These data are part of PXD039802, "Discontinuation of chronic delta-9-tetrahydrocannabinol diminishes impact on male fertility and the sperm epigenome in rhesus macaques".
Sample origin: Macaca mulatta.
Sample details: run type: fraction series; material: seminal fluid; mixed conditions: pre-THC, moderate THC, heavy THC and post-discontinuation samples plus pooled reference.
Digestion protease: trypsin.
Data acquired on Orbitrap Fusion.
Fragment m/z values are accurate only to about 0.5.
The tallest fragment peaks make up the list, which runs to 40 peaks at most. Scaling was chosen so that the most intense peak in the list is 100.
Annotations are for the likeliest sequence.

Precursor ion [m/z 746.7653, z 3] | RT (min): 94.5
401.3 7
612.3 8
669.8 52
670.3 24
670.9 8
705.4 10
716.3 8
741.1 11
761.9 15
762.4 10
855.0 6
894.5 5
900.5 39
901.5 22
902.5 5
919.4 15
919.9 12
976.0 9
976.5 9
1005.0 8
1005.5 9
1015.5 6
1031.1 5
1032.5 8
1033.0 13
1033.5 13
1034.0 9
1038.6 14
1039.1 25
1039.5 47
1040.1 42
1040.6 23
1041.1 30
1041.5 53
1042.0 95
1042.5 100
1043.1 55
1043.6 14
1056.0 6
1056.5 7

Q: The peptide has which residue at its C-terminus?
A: The residue is arginine (R).

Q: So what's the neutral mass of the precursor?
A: (m/z − 1.00728) × 3 = 2237.274 Da.

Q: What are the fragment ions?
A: y3 +LLR = 401.3; y5 +WE = 716.3; y7 +AI = 900.5; y8 +D = 1015.5; b6++ = 612.3; b7++ +D = 669.8; b8++ +A = 705.4; b9++ +I = 761.9; b10++ +W = 855.0; b11++ +E = 919.4; b12++ +L = 976.5; b13++ +L = 1033.0; p-H2O+++ = 741.1; y7 isotope = 901.5

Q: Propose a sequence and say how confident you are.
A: [TMTpro]-SVNGK[TMTpro]EDAIWELLR
Estimated confidence: 0.99

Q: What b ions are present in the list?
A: b6, b7, b8, b9, b10, b11, b12 and b13.